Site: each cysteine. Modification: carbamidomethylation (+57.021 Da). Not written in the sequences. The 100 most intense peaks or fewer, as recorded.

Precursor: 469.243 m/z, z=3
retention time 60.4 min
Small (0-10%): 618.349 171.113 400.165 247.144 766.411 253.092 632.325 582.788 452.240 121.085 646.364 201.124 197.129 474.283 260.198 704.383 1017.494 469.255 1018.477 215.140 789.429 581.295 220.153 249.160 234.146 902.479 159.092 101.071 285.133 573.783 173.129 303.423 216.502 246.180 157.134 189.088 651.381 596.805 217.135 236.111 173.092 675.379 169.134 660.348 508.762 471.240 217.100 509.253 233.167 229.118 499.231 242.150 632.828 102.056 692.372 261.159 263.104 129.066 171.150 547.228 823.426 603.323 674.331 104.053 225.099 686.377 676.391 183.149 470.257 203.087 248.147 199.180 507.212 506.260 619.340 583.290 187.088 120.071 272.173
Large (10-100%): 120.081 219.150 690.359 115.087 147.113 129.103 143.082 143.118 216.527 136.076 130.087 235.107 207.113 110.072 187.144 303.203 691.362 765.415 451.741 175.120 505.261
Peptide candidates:
- AAVFN(deam)HFISDGVK - 99%
Calculated mass: 1404.7038 Da
Backbone bonds with an ion: 10 of 12
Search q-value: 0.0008
Peaks accounted for: F immonium 120.081, int VF-CO 219.150, a2 115.087, y1 147.113, y1-H2O 129.103, b2 143.082, int AV-CO 143.118, y1-NH3 130.087, int FN(deam)-CO 235.107, H immonium 110.072, y3 303.203, y7 765.415, y8 2+ 451.741, y5 505.261, y6 618.349, int AV 171.113, int FN(deam)H 400.165, int VF 247.144, int N(deam)H 253.092, y11 2+ 632.325, y10 2+ 582.788, y8 2+ 13C 452.240, F immonium 13C 121.085, int IS 201.124, y9 1017.494, int VF-CO 13C 220.153, y8 902.479, int HF 285.133, y10-H2O 2+ 573.783, int IS-CO 173.129, y2 246.180, int FN(deam)-CO 13C 236.111, y9 2+ 509.253, int FI-CO 233.167, int VFN(deam)H 499.231, b3 242.150, y11 2+ 13C 632.828, int FI 261.159, int FN(deam) 263.104, int FN(deam)HF 547.228, int N(deam)H-CO 225.099, int VF 13C 248.147, y5 13C 506.260, y10 2+ 13C 583.290

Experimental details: The study covers Homo sapiens and Mus musculus. Peptides were generated by digestion with trypsin. Fragmented using HCD.